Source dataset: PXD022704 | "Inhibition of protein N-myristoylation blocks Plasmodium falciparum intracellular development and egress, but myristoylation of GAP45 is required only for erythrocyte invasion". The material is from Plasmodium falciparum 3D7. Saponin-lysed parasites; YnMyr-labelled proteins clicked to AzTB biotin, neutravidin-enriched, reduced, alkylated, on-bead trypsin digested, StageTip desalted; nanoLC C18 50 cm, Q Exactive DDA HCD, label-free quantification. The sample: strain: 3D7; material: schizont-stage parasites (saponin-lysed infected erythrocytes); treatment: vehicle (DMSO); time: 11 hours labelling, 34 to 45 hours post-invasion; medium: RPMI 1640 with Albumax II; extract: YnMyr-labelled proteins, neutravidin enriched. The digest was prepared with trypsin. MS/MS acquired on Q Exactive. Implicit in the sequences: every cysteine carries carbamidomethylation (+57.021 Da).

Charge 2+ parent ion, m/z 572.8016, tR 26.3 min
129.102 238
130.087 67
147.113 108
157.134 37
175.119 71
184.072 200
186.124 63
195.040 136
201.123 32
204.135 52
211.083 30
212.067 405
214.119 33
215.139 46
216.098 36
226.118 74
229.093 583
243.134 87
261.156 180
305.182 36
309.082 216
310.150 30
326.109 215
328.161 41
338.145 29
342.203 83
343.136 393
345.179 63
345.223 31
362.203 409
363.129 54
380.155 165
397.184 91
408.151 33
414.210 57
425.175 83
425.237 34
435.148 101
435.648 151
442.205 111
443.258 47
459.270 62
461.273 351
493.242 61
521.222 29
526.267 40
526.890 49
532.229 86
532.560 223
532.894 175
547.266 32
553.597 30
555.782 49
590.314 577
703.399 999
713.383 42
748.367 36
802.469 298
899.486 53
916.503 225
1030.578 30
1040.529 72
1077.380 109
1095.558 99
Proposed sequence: NNNVIEVTNK - high
Bonds covered: 8 of 9
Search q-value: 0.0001
Taxon: Plasmodium falciparum
Neutral mass: 1143.589 Da
Order not fixed by the main ion series: none
Ions assigned:
129.10,y1-H2O
130.09,y1-NH3
147.11,y1
186.12,internal NV-CO
201.12,internal VT
211.08,b2-H2O
212.07,b2-NH3
214.12,internal NV
215.14,internal IE-CO
216.10,internal TN
229.09,b2
243.13,internal IE
261.16,y2
326.11,b3-NH3
328.16,internal NNV
342.20,internal VIE
343.14,b3
345.18,y3-NH3
362.20,y3
414.21,a4
425.18,b4-NH3
442.21,b4
443.26,y4-H2O
461.27,y4
590.31,y5
703.40,y6
802.47,y7
899.49,y8-NH3
916.50,y8